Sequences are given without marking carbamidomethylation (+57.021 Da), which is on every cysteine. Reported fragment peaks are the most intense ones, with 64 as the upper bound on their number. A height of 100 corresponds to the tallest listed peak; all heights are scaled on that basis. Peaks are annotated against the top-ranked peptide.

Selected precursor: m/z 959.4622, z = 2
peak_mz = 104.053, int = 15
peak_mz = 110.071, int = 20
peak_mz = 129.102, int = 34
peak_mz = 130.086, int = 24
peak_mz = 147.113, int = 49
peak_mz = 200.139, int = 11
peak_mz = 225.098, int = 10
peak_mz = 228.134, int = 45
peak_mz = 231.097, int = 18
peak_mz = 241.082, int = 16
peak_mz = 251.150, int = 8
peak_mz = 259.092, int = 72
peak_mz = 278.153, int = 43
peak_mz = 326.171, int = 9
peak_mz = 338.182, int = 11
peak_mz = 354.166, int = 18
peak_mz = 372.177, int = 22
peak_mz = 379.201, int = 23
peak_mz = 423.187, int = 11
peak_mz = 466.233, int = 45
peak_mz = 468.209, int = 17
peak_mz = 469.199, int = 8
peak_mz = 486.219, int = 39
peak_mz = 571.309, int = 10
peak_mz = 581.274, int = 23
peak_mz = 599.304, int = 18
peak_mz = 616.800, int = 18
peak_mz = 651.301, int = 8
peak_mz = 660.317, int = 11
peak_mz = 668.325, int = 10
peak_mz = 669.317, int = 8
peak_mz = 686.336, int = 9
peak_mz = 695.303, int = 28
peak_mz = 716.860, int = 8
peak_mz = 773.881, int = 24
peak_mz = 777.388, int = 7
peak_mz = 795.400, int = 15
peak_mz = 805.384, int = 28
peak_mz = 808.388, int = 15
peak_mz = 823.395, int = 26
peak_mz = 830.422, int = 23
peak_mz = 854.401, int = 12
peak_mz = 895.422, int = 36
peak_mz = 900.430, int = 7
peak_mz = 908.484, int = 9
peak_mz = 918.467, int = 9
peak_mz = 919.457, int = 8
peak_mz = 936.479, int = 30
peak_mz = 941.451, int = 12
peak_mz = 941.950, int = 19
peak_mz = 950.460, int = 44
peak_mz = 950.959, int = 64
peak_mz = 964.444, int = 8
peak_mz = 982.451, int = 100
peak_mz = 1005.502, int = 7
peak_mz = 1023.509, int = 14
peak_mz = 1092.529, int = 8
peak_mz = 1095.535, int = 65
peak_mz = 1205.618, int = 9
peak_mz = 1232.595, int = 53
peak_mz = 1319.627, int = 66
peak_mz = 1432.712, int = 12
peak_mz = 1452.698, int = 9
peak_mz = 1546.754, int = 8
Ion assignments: y1 at 147.113, y2 at 278.153, y3 at 379.201, y4 at 466.233, y6 at 695.303, y7 at 808.388, y8 at 895.422, y9 at 982.451, y10 at 1095.535, y11 at 1232.595, y11^2 at 616.800, y12 at 1319.627, y12^2 at 660.317, y13 at 1432.712, y13^2 at 716.860, y14 at 1546.754, y14^2 at 773.881, y15^2 at 830.422, b2 at 259.092, b3 at 372.177, b4 at 486.219, b5 at 599.304, b6 at 686.336, b7 at 823.395, b8 at 936.479, b9 at 1023.509, b13 at 1452.698, y1-H2O at 129.102, y1-NH3 at 130.086, y9-H2O at 964.444, b2-H2O at 241.082, b3-H2O at 354.166, b4-H2O at 468.209, b6-H2O at 668.325, b7-H2O at 805.384, b8-H2O at 918.467, b8-NH3 at 919.457, b9-H2O at 1005.502, b10-H2O at 1092.529, b11-H2O at 1205.618, a2 at 231.097, a5 at 571.309, a7 at 795.400, a8 at 908.484, precursor-H2O^2 at 950.460, precursor-NH3^2 at 950.959, int. IN-CO at 200.139, int. SH at 225.098, int. IN at 228.134, int. HL at 251.150, int. LSH at 338.182, Imm-M at 104.053, Imm-H at 110.071
Top hit: EEINLSHLSSLNDSTMK [high]
Chemical formula: C79H132N22O31S
Monoisotopic mass: 1916.9150 Da
Mass error: -2.7 ppm
Bonds covered: 14 of 16
From protein: Protein DIA2 (DIA2, Q08496)
Precursor neutral mass: 1916.910 Da
Order not shown by the fragments: N12-D13

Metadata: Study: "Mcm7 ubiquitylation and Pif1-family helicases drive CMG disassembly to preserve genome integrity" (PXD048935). The sample was obtained from Saccharomyces cerevisiae. Conditions of this sample: strain: W303 background; material: cell extract immunoprecipitate; time: mid S-phase; extract: IgG immunoprecipitation, gel lane cut into 40 slices. Peptides were generated by digestion with trypsin. Measurements were performed with Orbitrap Exploris 480 as the instrument.